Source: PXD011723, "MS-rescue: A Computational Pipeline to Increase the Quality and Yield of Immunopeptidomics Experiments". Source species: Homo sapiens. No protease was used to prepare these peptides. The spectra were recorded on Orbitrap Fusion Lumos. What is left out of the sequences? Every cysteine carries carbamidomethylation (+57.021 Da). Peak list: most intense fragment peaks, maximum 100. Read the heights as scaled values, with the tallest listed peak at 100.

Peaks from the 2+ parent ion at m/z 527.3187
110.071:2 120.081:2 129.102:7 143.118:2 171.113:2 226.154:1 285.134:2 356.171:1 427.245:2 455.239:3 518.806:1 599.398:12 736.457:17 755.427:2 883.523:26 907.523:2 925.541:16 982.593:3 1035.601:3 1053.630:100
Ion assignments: 599.398 y5 | 736.457 y6 | 883.523 y7 | 982.593 y8 | 171.113 b2 | 455.239 b4 | 907.523 b8 | 129.102 y1-H2O | 143.118 a2 | 427.245 a4 | 518.806 prec-NH3 2+ | 1053.630 prec | 356.171 internal FHA | 110.071 immonium H | 120.081 immonium F
Rank 1: AVFHAPKRK (prob. 99%)
Theoretical neutral mass: 1052.6243 Da
Mass error: -1.4 ppm
Explained intensity: 88%
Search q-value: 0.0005
Protein: tRNA-splicing endonuclease subunit Sen2 (TSEN2, Q8NCE0)
Residues: 4-12
Species: Homo sapiens
Observed mass: 1052.623 Da
Stretches of unproven order: A5-R8